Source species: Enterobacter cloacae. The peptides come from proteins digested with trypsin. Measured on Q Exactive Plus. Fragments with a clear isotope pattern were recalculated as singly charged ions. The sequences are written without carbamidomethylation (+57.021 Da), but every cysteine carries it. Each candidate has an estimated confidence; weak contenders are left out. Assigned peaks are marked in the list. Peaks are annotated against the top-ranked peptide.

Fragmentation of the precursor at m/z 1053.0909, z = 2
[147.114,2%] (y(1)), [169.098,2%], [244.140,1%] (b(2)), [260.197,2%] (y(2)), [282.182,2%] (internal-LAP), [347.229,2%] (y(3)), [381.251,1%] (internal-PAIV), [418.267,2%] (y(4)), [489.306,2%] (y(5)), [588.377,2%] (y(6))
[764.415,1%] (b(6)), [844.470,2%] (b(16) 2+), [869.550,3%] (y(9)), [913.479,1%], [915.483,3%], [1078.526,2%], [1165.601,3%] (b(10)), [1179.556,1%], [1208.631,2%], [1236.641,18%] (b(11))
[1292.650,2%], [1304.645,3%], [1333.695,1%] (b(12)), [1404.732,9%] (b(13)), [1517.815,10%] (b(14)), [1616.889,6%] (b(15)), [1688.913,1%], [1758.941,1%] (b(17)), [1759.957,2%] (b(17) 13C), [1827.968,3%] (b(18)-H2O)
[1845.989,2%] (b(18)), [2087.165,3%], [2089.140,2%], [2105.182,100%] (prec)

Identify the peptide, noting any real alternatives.
SRPYLFSNSLAPAIVAASIK [99%]

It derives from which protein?
8-amino-7-oxononanoate synthase (kbl_2, A0A377LRC1), residues 200 to 219 (shared; other genes: 1).

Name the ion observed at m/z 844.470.
The ion observed at m/z 844.470 is b(16) 2+. It represents the first 16 residues (SRPYLFSNSLAPAIVA), charge 2+.